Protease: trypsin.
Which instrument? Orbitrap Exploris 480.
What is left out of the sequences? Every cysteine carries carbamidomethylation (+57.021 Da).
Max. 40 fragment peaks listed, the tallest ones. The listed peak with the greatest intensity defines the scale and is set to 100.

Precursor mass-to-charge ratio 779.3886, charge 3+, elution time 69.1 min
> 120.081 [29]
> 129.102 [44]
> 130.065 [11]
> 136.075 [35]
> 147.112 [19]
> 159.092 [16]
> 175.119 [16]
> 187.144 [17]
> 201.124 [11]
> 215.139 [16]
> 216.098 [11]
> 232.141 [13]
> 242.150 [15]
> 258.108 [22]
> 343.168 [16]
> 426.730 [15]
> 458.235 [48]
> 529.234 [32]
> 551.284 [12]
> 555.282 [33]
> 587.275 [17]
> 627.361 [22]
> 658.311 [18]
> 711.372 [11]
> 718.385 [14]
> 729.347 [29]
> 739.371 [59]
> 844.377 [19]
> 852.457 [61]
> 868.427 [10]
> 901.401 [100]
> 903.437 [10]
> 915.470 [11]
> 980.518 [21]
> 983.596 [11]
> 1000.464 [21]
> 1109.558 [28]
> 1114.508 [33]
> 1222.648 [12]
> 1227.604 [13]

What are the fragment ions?
175.119 = y1 +R; 232.141 = y2 +G; 458.235 = y4 +PE; 587.275 = y5 +E; 658.311 = y6 +A; 729.347 = y7 +A; 844.377 = y8 +D; 901.401 = y9 +G; 1000.464 = y10 +V; 1114.508 = y11 +N; 1227.604 = y12 +L; 343.168 = b3 +RAN(deam); 529.234 = b5 +AD; 739.371 = b7 +PL; 852.457 = b8 +I; 426.730 = b8++; 980.518 = b9 +Q; 1109.558 = b10 +E; 555.282 = b10++; 1222.648 = b11 +L; 718.385 = b13++ +NV; 711.372 = a7; 242.150 = int. IQ; 258.108 = int. QE

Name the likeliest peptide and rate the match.
RAN(deam)ADPLIQELNVGDAAEPEGR
Assignment confidence: fairly confident, 95%

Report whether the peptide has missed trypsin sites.
Yes, 1: after R1.

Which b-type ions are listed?
b3, b5, b7, b8, b9, b10, b11 and b13.